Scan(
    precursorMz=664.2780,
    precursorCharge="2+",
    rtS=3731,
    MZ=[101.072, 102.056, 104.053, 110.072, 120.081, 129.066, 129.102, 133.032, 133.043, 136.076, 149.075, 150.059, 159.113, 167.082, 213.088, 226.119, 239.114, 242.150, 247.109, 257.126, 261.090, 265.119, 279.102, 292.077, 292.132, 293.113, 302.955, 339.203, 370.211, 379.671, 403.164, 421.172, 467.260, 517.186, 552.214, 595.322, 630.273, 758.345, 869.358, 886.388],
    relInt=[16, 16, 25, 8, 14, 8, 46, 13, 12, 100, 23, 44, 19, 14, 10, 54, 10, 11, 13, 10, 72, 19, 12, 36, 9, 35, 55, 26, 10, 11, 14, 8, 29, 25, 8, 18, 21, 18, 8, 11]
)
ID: MC(cam)PQLQQYEM (prob. 0.99)
Mods: carbamidomethylation on C2
Precursor mass error: +0.6 ppm
Backbone bonds with an ion: 7 of 9
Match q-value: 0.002
Protein match: Alpha-2-macroglobulin (A2M, P01023)
Position in protein: 688-697
Species: Homo sapiens
Observed mass: 1326.541 Da
Cleavage: one end was not made by the enzyme
Ion assignments:
| m/z | ion |
|---|---|
| 101.072 | immonium Q |
| 102.056 | immonium E |
| 104.053 | immonium M |
| 133.043 | immonium C(cam) |
| 136.076 | immonium Y |
| 150.059 | y1 |
| 226.119 | int(PQ) |
| 242.150 | int(QL) |
| 257.126 | int(QQ) |
| 261.090 | y2-H2O |
| 265.119 | int(YE-CO) |
| 279.102 | y2 |
| 292.077 | b2 |
| 293.113 | int(YE) |
| 339.203 | int(PQL) |
| 421.172 | int(QYE) |
| 467.260 | int(PQLQ) |
| 517.186 | b4 |
| 552.214 | y4-H2O |
| 595.322 | int(PQLQQ) |
| 630.273 | b5 |
| 758.345 | b6 |
| 869.358 | b7-NH3 |
| 886.388 | b7 |

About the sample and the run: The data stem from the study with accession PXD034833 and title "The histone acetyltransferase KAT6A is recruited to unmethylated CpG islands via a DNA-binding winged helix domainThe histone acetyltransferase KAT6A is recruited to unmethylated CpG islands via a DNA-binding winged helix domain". This sample is of Homo sapiens origin. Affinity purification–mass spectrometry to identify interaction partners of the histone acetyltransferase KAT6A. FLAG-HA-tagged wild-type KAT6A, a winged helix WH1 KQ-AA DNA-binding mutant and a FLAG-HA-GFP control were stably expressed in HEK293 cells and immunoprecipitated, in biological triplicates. Recorded for this sample: strain: HEK293; material: cells; extract: FLAG immunoprecipitation. For digestion, trypsin was used. Instrument: Q Exactive HF, HCD.